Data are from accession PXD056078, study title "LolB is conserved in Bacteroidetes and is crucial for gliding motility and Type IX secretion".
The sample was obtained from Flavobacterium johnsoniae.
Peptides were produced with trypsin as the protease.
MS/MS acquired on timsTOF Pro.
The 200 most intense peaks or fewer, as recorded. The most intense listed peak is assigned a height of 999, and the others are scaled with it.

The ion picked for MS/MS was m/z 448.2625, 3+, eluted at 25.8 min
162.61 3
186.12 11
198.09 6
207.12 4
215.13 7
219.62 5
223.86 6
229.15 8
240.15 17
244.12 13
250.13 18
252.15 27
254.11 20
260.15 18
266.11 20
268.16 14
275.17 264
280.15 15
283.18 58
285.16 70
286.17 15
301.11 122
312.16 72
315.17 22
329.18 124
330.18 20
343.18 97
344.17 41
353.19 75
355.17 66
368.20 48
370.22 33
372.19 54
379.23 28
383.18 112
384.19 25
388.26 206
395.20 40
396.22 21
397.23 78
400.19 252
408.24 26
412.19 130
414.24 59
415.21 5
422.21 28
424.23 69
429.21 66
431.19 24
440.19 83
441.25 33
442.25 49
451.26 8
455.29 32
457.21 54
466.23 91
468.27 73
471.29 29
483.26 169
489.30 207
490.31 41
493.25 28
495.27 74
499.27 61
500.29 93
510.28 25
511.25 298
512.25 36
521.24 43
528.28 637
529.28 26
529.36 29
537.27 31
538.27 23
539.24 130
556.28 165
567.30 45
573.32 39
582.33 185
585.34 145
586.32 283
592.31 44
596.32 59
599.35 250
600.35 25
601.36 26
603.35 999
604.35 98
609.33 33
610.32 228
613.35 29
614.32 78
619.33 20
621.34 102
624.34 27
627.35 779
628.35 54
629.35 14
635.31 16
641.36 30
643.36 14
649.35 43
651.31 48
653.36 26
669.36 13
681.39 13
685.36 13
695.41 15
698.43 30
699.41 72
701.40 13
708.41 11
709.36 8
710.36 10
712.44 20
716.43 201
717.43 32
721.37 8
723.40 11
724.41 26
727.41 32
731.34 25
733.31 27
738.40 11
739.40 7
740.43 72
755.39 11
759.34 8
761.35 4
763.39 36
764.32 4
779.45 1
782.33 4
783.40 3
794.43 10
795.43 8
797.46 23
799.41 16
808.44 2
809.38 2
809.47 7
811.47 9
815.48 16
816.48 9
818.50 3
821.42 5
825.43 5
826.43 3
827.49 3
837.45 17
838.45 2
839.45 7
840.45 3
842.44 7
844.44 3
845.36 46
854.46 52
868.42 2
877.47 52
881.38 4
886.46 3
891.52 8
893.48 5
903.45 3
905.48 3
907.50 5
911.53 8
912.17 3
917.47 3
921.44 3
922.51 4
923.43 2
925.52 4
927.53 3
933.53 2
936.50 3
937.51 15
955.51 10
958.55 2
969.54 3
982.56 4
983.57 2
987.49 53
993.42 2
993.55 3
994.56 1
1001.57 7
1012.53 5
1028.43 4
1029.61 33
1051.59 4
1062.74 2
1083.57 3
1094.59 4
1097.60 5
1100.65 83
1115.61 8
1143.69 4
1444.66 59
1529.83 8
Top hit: VKDANVINTIAGK - 0.99
Mods: none | Molecular formula: C58H103N17O19 | Calculated monoisotopic mass: 1341.7616 Da | Precursor error: +3.0 ppm | Intensity explained: 54% | Cleavages seen: 8 of 12 | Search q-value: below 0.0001 | Neutral mass: 1341.766 Da | Residues whose order the peaks leave open: V1-K2, D3-A4, A11-K13
Fragment assignments:
y2-H2O	186.12
y3	275.17
internal DAN	301.11
y4	388.26
b4-H2O	396.22
b4	414.24
internal KDAN	429.21
internal NVIN	441.25
y5-H2O	471.29
y5	489.30
y5 iso1	490.31
a5	500.29
b5-NH3	511.25
b5-NH3 iso1	512.25
b5	528.28
y6-H2O	585.34
y6-NH3	586.32
a6	599.35
a6 iso1	600.35
y6	603.35
y6 iso1	604.35
b6-H2O	609.33
b6-NH3	610.32
y12-H2O++	613.35
b6	627.35
b6 iso1	628.35
b6 iso2	629.35
y7-NH3	699.41
a7	712.44
y7	716.43
y7 iso1	717.43
b7-NH3	723.40
b7	740.43
b8-NH3	837.45
b8-NH3 iso1	838.45
y9-H2O	911.53
b9-H2O	937.51
y10-H2O	982.56
y10-H2O iso1	983.57
y11-H2O	1097.60
y11	1115.61